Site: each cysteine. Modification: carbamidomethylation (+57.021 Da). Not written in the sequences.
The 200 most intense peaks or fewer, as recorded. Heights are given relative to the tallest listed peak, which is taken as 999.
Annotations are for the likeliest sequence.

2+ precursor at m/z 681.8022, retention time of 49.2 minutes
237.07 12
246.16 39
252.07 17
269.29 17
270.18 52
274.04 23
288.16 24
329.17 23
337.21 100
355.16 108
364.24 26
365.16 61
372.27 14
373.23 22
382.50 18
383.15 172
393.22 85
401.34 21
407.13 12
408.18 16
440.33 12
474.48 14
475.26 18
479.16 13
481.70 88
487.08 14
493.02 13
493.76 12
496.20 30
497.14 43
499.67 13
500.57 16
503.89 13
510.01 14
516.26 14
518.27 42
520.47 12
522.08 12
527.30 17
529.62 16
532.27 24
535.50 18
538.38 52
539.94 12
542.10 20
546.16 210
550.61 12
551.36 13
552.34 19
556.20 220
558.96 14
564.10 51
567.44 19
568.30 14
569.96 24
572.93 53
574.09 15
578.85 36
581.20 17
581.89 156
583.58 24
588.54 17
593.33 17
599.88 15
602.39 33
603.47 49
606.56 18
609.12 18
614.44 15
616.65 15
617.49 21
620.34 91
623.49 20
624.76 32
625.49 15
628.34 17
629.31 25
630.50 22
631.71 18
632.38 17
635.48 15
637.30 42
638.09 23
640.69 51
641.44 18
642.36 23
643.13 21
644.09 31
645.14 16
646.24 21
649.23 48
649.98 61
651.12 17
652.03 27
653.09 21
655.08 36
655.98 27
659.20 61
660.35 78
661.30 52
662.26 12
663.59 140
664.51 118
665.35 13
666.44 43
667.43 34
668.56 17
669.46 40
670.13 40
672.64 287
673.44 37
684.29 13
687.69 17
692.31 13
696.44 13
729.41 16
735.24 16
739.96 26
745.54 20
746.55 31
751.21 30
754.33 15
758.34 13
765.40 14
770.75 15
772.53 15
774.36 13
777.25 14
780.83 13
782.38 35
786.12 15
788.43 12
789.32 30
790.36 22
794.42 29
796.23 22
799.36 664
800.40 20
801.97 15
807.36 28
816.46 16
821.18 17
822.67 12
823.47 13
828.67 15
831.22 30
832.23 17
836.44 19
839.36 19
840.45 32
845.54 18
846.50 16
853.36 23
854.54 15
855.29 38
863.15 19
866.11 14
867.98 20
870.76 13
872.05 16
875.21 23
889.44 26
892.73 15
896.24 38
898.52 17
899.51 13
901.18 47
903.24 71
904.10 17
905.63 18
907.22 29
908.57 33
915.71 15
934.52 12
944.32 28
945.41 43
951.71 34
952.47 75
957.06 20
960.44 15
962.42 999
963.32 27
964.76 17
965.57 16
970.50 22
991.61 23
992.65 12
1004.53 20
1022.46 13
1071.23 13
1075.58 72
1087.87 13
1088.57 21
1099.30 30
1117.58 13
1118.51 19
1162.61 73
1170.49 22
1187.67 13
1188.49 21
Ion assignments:
246.16,y(2) +AR
393.22,y(3) +M(ox)
556.20,y(4) +Y
799.36,y(6) +DQ
962.42,y(7) +Y
481.70,y(7)++
1075.58,y(8) +I
1162.61,y(9) +S
581.89,y(9)++
288.16,b(3) +EAS
807.36,b(7)
970.50,b(8) +Y
1188.49,b(10) +M(ox)A
782.38,y(6)-NH3
945.41,y(7)-NH3
270.18,b(3)-H2O
383.15,b(4)-H2O
546.16,b(5)-H2O
789.32,b(7)-H2O
952.47,b(8)-H2O
1170.49,b(10)-H2O
373.23,a(4)
672.64,precursor-H2O++
800.40,y(6) isotope
963.32,y(7) isotope
Sequences that fit:
1) EASIYDQYM(ox)AR	99%
Molecular formula: C58H87N15O21S | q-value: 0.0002 | Protein's organism: Staphylococcus aureus | Order taken from the database: E1-A2, D6-Q7

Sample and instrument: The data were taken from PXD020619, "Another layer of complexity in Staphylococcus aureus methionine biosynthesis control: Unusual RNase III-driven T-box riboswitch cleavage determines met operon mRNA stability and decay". Derived from Staphylococcus aureus subsp. aureus str. Newman. Recorded for this sample: strain: Newman; material: cells; medium: chemically defined medium without methionine; treatment: methionine addition after methionine deprivation; dose: 10 mM methionine; time: 60 min after methionine addition; method: Orbitrap Elite, label-free. The protease used was trypsin. Fragmentation method: CID. The fragment scans are low resolution (about ±0.5 m/z).